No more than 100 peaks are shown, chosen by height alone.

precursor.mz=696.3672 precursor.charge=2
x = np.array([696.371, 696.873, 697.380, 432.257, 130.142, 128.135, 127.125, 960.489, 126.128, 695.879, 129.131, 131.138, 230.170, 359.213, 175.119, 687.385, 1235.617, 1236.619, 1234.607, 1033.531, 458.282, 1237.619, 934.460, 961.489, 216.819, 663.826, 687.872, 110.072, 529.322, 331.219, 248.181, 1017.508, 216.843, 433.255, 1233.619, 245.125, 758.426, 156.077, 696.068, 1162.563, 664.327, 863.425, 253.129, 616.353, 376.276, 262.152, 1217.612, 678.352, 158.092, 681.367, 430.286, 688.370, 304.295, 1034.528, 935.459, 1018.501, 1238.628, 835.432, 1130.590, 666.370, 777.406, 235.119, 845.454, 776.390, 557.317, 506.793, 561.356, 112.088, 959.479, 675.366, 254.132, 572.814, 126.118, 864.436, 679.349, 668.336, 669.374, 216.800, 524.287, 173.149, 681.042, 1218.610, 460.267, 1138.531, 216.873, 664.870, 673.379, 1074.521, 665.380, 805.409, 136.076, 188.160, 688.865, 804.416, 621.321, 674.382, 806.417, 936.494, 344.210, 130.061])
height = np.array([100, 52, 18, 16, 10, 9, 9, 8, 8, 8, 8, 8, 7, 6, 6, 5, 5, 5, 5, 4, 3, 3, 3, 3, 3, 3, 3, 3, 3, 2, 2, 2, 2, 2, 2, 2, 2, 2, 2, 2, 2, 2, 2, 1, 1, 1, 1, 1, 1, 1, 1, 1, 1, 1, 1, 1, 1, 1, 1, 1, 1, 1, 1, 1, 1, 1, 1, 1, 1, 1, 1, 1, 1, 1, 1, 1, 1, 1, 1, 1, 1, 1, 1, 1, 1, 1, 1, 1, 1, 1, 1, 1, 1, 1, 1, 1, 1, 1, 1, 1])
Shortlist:
1. (+229.16)-EVASAASDGLSR: very likely, 90%
Modifications: a TMT 6/10/11-plex tag on the N-terminus
Formula: C54[13C]4H99N16[15N]O22
Mass error: -4.1 ppm
Share of listed intensity explained: 78%
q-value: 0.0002
Order not shown by the fragments: none
Annotation: 175.12 (y1); 262.15 (y2); 432.26 (y4); 776.39 (y8); 863.43 (y9); 934.46 (y10); 1033.53 (y11); 359.21 (b1); 458.28 (b2); 529.32 (b3); 616.35 (b4); 687.39 (b5); 758.43 (b6); 845.45 (b7); 960.49 (b8); 1017.51 (b9); 1130.59 (b10); 1217.61 (b11); 158.09 (y1-NH3); 245.13 (y2-NH3); 669.37 (b5-H2O); 331.22 (a1); 430.29 (a2); 696.37 (precursor^2+); 112.09 (imm R-NH3); 230.17 (cleaved tag); 126.12 (tag reporter); 126.13 (tag reporter); 127.13 (tag reporter); 128.14 (tag reporter); 129.13 (tag reporter); 130.14 (tag reporter); 131.14 (tag reporter); 696.87 (precursor^2+ M+1); 697.38 (precursor^2+ M+2); 864.44 (y9 M+1); 935.46 (y10 M+1); 961.49 (b8 M+1); 1034.53 (y11 M+1); 1218.61 (b11 M+1)

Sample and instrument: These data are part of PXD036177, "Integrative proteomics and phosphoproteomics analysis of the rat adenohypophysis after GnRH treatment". Taxonomy: Rattus norvegicus. Conditions of this sample: material: adenohypophysis; multiplexed conditions: negative control and GnRH (gonadorelin) treated. enzyme=trypsin. Recorded with HCD fragmentation (instrument: Q Exactive HF).